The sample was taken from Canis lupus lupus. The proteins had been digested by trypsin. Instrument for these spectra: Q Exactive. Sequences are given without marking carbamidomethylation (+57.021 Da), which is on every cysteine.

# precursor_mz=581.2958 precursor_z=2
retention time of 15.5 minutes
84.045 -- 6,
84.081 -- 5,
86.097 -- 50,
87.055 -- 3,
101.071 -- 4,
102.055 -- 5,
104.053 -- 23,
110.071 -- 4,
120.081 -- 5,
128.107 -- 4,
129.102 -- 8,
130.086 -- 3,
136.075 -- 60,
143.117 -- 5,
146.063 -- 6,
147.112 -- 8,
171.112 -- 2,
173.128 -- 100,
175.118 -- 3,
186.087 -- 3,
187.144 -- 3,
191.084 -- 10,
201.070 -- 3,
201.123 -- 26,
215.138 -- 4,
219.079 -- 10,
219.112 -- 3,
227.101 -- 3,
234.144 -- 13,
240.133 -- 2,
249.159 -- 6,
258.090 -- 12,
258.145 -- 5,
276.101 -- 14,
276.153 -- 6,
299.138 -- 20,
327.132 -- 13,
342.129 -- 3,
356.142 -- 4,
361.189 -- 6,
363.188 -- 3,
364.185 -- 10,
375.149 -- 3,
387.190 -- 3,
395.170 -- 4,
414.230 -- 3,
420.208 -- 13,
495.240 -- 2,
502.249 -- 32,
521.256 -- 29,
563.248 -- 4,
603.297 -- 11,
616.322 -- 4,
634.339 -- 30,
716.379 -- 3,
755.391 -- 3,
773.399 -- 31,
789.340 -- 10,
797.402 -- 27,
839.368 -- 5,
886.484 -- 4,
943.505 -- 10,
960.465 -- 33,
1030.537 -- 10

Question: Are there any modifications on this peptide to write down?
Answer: The answer is no.

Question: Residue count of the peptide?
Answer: A total of 11 residues.

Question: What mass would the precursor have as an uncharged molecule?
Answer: With 1.00728 as the proton mass, (m/z − 1.00728) × 2 = 1160.577 Da.

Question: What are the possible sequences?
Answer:
1) MSGLGLTPEEK, probability 0.99

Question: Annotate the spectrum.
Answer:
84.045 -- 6 [E-H2O immonium],
84.081 -- 5 [K-NH3 immonium],
86.097 -- 50 [L/I immonium],
87.055 -- 3 [?],
101.071 -- 4 [?],
102.055 -- 5 [E immonium],
104.053 -- 23 [M immonium],
110.071 -- 4 [?],
120.081 -- 5 [?],
128.107 -- 4 [?],
129.102 -- 8 [y1-H2O],
130.086 -- 3 [y1-NH3],
136.075 -- 60 [?],
143.117 -- 5 [?],
146.063 -- 6 [?],
147.112 -- 8 [y1],
171.112 -- 2 [?],
173.128 -- 100 [?],
175.118 -- 3 [?],
186.087 -- 3 [?],
187.144 -- 3 [?],
191.084 -- 10 [a2],
201.070 -- 3 [b2-H2O],
201.123 -- 26 [?],
215.138 -- 4 [?],
219.079 -- 10 [b2],
219.112 -- 3 [?],
227.101 -- 3 [?],
234.144 -- 13 [?],
240.133 -- 2 [?],
249.159 -- 6 [?],
258.090 -- 12 [b3-H2O],
258.145 -- 5 [y2-H2O],
276.101 -- 14 [b3],
276.153 -- 6 [y2],
299.138 -- 20 [?],
327.132 -- 13 [?],
342.129 -- 3 [?],
356.142 -- 4 [internal-PEE],
361.189 -- 6 [?],
363.188 -- 3 [?],
364.185 -- 10 [?],
375.149 -- 3 [?],
387.190 -- 3 [y3-H2O],
395.170 -- 4 [?],
414.230 -- 3 [?],
420.208 -- 13 [?],
495.240 -- 2 [?],
502.249 -- 32 [y4],
521.256 -- 29 [?],
563.248 -- 4 [?],
603.297 -- 11 [y5],
616.322 -- 4 [?],
634.339 -- 30 [?],
716.379 -- 3 [y6],
755.391 -- 3 [y7-H2O],
773.399 -- 31 [y7],
789.340 -- 10 [?],
797.402 -- 27 [?],
839.368 -- 5 [?],
886.484 -- 4 [y8],
943.505 -- 10 [y9],
960.465 -- 33 [?],
1030.537 -- 10 [y10]

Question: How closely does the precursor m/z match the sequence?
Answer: The error is +2.0 ppm, given a calculated m/z of 581.2946.

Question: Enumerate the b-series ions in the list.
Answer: b2 and b3.

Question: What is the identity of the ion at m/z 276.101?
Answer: The ion at m/z 276.101 is b3, corresponding to the first 3 residues (MSG), charge 1+.

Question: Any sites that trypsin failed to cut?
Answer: No missed sites.